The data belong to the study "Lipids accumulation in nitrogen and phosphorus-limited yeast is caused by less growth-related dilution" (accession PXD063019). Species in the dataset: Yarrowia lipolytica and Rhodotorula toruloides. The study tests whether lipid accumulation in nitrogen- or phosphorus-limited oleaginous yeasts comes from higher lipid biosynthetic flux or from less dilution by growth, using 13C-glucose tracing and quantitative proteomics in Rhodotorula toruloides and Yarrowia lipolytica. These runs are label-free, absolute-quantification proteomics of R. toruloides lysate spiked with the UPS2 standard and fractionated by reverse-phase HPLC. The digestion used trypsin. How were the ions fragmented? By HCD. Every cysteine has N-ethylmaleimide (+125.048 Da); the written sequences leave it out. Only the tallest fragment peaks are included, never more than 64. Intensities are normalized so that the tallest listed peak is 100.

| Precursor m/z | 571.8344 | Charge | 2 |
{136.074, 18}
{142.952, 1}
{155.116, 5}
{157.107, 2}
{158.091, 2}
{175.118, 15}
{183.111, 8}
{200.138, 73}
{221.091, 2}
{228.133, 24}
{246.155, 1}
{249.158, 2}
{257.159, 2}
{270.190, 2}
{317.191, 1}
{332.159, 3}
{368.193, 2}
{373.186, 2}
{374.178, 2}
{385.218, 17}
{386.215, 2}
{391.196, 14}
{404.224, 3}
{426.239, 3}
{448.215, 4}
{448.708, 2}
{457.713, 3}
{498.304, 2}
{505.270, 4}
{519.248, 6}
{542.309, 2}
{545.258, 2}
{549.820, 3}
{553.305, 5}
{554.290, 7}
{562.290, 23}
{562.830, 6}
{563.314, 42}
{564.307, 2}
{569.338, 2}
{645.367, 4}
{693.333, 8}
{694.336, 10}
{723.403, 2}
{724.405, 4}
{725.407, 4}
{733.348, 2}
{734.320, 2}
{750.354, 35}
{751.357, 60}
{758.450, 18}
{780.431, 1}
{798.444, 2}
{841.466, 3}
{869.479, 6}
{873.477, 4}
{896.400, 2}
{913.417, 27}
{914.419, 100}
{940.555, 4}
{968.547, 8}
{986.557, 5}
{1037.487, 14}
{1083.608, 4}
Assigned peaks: 175.118 -> y1, 645.367 -> y7, 758.450 -> y8, 873.477 -> y9, 986.557 -> y10, 270.190 -> b2, 385.218 -> b3, 498.304 -> b4, 569.338 -> b5, 798.444 -> b8, 869.479 -> b9, 968.547 -> b10, 157.107 -> y1-H2O, 158.091 -> y1-NH3, 257.159 -> y2-NH3, 368.193 -> b3-NH3, 780.431 -> b8-H2O, 426.239 -> b9-H2O++, 940.555 -> a10, 562.830 -> precursor-H2O++, 563.314 -> precursor-NH3++
Match: RLDIAAGTAVR, 0.99
Modifications: none | Molecular formula: C48H87N17O15 | Error: -2.2 ppm | Cleavages seen: 8 of 10 | Measured neutral mass: 1141.654 Da | Stretches of unproven order: A6-T8